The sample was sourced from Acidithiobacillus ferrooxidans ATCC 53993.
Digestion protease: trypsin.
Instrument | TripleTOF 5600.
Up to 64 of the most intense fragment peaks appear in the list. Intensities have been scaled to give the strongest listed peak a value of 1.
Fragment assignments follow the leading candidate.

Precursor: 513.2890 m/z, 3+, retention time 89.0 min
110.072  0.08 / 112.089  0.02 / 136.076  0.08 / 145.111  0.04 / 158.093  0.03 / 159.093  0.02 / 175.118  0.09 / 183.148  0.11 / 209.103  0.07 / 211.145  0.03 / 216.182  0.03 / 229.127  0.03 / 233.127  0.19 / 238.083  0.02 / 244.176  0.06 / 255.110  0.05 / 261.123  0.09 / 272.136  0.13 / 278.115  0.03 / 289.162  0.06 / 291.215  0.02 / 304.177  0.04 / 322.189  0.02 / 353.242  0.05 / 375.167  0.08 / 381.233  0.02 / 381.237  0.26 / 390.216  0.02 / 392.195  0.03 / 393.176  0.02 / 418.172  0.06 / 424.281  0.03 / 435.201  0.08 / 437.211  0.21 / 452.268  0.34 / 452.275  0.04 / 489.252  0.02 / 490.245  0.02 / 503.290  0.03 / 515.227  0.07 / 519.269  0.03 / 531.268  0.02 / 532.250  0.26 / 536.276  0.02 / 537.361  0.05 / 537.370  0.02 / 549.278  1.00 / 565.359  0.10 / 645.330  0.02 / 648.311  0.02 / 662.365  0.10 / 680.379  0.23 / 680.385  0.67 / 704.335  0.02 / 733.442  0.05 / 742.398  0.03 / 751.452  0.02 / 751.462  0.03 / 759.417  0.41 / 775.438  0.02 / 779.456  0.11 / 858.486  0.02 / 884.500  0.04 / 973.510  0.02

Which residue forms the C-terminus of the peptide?
Arginine, symbol R.

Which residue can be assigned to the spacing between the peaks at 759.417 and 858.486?
The step is 99.069; valine (V) has residue mass 99.068 and matches it.

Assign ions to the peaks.
- y1 +R, 175.118
- y2 +N, 289.162
- y4 +PY, 549.278
- y5 +I, 662.365
- y6 +P, 759.417
- y7 +V, 858.486
- y8 +D, 973.510
- b1 +[iTRAQ4plex]-V, 244.176
- b2 +H, 381.237
- b3 +A, 452.275
- b4 +L, 565.359
- b5 +D, 680.385
- b6 +V, 779.456
- y1-NH3, 158.093
- y2-NH3, 272.136
- y3-NH3, 435.201
- y4-H2O, 531.268
- y4-NH3, 532.250
- y5-NH3, 645.330
- a1, 216.182
- a2, 353.242
- a3, 424.281
- a4, 537.361
- a6, 751.462
- int(PI-CO), 183.148
- int(HA), 209.103
- int(PI), 211.145
- int(PY-CO), 233.127
- int(PY), 261.123
- int(YN), 278.115
- int(HAL), 322.189
- int(PYN), 375.167
- imm. H, 110.072
- imm. Y, 136.076
- intact tag, 145.111

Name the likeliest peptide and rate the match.
[iTRAQ4plex]-VHALDVPIPYNR
Chance of being right: 99%

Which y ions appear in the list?
y1, y2, y4, y5, y6, y7 and y8.